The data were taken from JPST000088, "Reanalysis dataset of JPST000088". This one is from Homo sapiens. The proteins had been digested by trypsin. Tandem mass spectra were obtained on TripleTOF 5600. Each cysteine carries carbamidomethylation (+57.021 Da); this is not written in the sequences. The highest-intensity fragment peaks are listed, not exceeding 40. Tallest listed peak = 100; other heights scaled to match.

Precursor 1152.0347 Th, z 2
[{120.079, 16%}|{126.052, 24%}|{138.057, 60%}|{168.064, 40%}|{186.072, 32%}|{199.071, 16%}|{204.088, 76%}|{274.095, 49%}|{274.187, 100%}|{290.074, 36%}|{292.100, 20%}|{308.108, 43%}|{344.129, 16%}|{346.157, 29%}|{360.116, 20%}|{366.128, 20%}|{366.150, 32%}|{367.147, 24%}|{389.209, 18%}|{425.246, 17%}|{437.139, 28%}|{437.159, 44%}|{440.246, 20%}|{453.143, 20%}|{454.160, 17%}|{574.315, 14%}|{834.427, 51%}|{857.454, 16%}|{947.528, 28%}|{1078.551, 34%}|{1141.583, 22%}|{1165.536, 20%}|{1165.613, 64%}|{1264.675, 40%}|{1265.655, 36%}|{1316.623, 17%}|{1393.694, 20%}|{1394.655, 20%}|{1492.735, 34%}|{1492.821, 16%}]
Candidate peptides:
#1 FCEYNPVEVSMLTCLADVR - 90%
Chemical formula: C99H155N25O32S3
Calculated mass: 2302.0432 Da
Precursor error: +5.1 ppm
Explained intensity: 29%
Bond coverage: 8 of 18
Neutral mass: 2302.055 Da
Order not fixed by the main ion series: F1-C2, Y4-P6, E8-S10, M11-L12, T13-A16, V18-R19
Peak labels: F immonium = 120.08, y2 = 274.19, b2 = 308.11, y3 = 389.21, b3 = 437.16, y7 = 834.43, y9 = 1078.55, y12 = 1393.69, y13 = 1492.74